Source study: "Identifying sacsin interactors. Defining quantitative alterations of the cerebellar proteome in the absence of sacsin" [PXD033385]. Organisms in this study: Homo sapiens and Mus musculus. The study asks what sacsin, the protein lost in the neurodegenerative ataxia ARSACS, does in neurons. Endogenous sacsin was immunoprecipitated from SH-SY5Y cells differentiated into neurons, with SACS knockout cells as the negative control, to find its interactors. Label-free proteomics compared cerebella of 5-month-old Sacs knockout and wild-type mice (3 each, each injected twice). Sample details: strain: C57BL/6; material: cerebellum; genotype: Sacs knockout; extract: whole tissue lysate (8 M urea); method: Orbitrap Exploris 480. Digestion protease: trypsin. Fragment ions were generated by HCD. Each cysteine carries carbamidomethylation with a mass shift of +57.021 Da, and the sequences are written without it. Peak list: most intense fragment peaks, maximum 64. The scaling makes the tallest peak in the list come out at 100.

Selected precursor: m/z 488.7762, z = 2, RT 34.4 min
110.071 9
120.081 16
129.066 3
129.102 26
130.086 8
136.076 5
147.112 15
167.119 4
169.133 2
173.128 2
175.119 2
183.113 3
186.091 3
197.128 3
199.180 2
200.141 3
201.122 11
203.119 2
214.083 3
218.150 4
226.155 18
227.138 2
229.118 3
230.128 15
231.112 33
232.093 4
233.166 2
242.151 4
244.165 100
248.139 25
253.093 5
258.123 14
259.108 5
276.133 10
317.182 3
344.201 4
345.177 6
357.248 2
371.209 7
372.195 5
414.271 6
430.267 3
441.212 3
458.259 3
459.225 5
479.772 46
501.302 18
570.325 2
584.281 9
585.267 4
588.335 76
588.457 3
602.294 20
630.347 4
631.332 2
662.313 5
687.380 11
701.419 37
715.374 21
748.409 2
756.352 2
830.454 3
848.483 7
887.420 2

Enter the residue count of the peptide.
Residues: 9.

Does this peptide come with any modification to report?
None.

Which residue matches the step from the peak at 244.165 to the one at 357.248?
Observed difference: 113.083. Matching residue: leucine or isoleucine (L/I). Residue mass: 113.084.

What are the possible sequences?
QFISSGLPK [confident, 99%]

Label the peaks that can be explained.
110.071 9 ?
120.081 16 immonium F
129.066 3 ?
129.102 26 y1-H2O
130.086 8 y1-NH3
136.076 5 ?
147.112 15 y1
167.119 4 ?
169.133 2 ?
173.128 2 int(IS-CO)
175.119 2 ?
183.113 3 int(IS-H2O)
186.091 3 ?
197.128 3 ?
199.180 2 ?
200.141 3 ?
201.122 11 int(IS)
203.119 2 ?
214.083 3 int(SSG-H2O)
218.150 4 ?
226.155 18 y2-H2O
227.138 2 y2-NH3
229.118 3 ?
230.128 15 ?
231.112 33 ?
232.093 4 int(SSG)
233.166 2 ?
242.151 4 y5-H2O++
244.165 100 y2
248.139 25 a2
253.093 5 ?
258.123 14 b2-H2O
259.108 5 b2-NH3
276.133 10 b2
317.182 3 ?
344.201 4 ?
345.177 6 int(ISSG)
357.248 2 y3
371.209 7 b3-H2O
372.195 5 b3-NH3
414.271 6 y4
430.267 3 ?
441.212 3 ?
458.259 3 ?
459.225 5 b4-NH3
479.772 46 prec-H2O++
501.302 18 y5
570.325 2 y6-H2O
584.281 9 ?
585.267 4 ?
588.335 76 y6
588.457 3 ?
602.294 20 b6-H2O
630.347 4 ?
631.332 2 ?
662.313 5 ?
687.380 11 ?
701.419 37 y7
715.374 21 b7-H2O
748.409 2 ?
756.352 2 ?
830.454 3 ?
848.483 7 y8
887.420 2 ?

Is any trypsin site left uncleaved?
Zero.

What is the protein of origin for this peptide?
Aconitate hydratase, mitochondrial (Aco2, Q99KI0, Mus musculus), residues 109 to 117.